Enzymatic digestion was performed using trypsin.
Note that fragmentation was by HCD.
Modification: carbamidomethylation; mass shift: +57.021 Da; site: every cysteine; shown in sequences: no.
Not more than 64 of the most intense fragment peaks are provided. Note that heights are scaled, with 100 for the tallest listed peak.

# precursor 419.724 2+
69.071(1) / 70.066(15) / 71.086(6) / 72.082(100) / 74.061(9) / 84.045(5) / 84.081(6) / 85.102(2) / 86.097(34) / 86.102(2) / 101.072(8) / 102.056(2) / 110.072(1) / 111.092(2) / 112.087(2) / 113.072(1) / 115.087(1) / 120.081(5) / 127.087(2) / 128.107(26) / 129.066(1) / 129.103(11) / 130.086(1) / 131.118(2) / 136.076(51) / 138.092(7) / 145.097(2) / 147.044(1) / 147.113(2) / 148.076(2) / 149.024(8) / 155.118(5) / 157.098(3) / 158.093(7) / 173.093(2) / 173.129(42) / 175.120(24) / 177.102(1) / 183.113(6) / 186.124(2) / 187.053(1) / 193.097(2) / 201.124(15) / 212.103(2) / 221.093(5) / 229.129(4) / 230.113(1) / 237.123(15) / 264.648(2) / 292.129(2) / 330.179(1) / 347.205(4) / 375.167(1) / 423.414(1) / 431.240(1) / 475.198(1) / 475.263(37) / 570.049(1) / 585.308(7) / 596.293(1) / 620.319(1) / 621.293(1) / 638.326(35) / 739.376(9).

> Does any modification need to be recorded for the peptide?
No modification to report.

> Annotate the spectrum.
y1 at 175.120; y3 at 347.205; y5 at 475.263; y6 at 638.326; y7 at 739.376; b2 at 201.124; y1-NH3 at 158.093; y2-NH3 at 229.129; y3-NH3 at 330.179; y6-H2O at 620.319; b2-H2O at 183.113; a2 at 173.129; int. GA-CO at 101.072; int. GA at 129.066; int. AT-CO at 145.097; int. AT at 173.093; int. YG-CO at 193.097; int. GAT-H2O at 212.103; int. YG at 221.093; int. GAT at 230.113; int. YGA at 292.129; immonium V at 72.082; immonium T at 74.061; immonium R-NH3 at 112.087; immonium Y at 136.076

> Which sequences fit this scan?
VTYGATAR [99%]

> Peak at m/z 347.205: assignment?
The ion y3 gives the peak at m/z 347.205; it corresponds to the last 3 residues (TAR), charge 1+.

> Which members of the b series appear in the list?
b2.